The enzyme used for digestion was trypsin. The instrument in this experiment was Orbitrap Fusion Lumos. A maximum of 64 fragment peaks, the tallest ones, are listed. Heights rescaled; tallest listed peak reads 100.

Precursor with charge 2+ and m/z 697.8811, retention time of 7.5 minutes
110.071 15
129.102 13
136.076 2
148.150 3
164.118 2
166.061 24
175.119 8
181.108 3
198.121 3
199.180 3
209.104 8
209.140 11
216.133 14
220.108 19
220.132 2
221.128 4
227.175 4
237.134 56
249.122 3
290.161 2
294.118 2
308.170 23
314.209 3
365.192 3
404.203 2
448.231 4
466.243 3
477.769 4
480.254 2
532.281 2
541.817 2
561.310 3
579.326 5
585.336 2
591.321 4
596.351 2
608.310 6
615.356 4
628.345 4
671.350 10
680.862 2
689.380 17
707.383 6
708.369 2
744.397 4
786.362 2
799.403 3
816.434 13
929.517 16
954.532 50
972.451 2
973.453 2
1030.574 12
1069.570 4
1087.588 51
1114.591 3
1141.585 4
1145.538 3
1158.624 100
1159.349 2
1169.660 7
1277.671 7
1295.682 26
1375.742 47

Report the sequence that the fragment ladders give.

The precursor ion (m/z 697.8811, charge 2+) has a neutral mass of 1393.748 Da.

y series from the C-terminal end, starting value H2O + H+ (19.018):
y1 175.119: +156.101 = R
y(n) 591.321: +416.202 = an open gap
y(n) 816.434: +225.113 = a gap that may be P + Q (this step gives no order)
y(n) 929.517: +113.083 = L/I
y(n) 1030.574: +101.057 = T
y(n) 1087.588: +57.014 = G
y(n) 1158.624: +71.036 = A
y(n) 1295.682: +137.058 = H
The last y ion falls 99.07 short of MH+, which corresponds to V

Reading from the N-terminal end, the b series starts at a proton (1.007):
b2 237.134: +236.127 = a gap that may be H + V (this step gives no order)
b3 308.170: +71.036 = A
b4 365.192: +57.022 = G
b5 466.243: +101.051 = T
b6 579.326: +113.083 = L/I
b7 707.383: +128.057 = Q

Joining the ladders at b 707.383 and y 591.321: 97.06 = P

Together the steps give VHAGTLQP(416.202 Da)R, with each open stretch written as its mass. Each L may be isoleucine.

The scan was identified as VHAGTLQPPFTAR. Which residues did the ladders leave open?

416.202 = PFTA (calculated 416.206)
Peptide mass: 1393.747 Da (calculated).

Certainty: 99%
Marked peaks: y11 1158.624 | b2 237.134 | y10 1087.588 | y12 1295.682 | b3 308.170 | y8 929.517 | immonium H 110.071 | y7 816.434 | y9 1030.574 | a2 209.140 | y6-NH3 671.350 | internal HA 209.104 | y1 175.119 | y12-H2O 1277.671 | b7 707.383 | b6 579.326 | internal FT-CO 221.128 | y10-H2O 1069.570 | b5-H2O 448.231 | y5 591.321 | b5 466.243 | b6-H2O 561.310 | y7-NH3 799.403 | b4 365.192 | internal FT 249.122 | internal HA-CO 181.108